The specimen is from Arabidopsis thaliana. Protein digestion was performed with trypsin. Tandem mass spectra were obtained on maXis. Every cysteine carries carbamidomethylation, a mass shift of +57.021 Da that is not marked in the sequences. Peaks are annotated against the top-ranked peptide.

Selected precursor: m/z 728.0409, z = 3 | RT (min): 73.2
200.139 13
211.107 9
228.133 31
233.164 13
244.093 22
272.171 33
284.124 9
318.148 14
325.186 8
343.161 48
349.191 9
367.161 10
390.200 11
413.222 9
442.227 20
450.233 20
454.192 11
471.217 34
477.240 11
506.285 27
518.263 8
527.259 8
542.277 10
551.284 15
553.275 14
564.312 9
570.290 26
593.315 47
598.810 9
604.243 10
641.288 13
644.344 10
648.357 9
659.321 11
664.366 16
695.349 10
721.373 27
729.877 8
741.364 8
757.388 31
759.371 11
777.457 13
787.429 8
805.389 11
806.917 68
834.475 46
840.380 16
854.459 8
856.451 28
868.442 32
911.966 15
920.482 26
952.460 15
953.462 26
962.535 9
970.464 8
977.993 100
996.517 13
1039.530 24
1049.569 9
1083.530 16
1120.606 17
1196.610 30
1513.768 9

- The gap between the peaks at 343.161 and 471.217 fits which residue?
  Peak-to-peak difference 128.056; matches glutamine (Q), residue mass 128.059.

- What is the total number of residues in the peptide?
  19 residues in total.

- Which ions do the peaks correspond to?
  * 272.171 = y2 +PR
* 506.285 = y4 +PH
* 593.315 = y5 +S
* 721.373 = y6 +Q
* 868.442 = y7 +F
* 996.517 = y8 +Q
* 1083.530 = y9 +S
* 542.277 = y9 2+
* 1196.610 = y10 +L
* 598.810 = y10 2+
* 648.357 = y11 2+ +V
* 1513.768 = y13 +SM
* 757.388 = y13 2+
* 806.917 = y14 2+ +V
* 856.451 = y15 2+ +V
* 920.482 = y16 2+ +Q
* 977.993 = y17 2+ +D
* 228.133 = b2 +NL
* 343.161 = b3 +D
* 471.217 = b4 +Q
* 570.290 = b5 +V
* 911.966 = y16-NH3 2+
* 211.107 = b2-NH3
* 454.192 = b4-NH3
* 200.139 = a2
* 244.093 = internal DQ
* 318.148 = internal VSM
* 442.227 = internal DQVV

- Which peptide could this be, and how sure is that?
  NLDQVVSMVLSQFQSPHPR 99%

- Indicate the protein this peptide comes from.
  Emb2734 (AXX17_At5g19740, A0A178UQ41), residues 416 to 434 (other genes whose proteins hold it: 1).

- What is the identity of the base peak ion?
  The ion observed at m/z 977.993 is y17 2+. It represents the last 17 residues (DQVVSMVLSQFQSPHPR), charge 2+.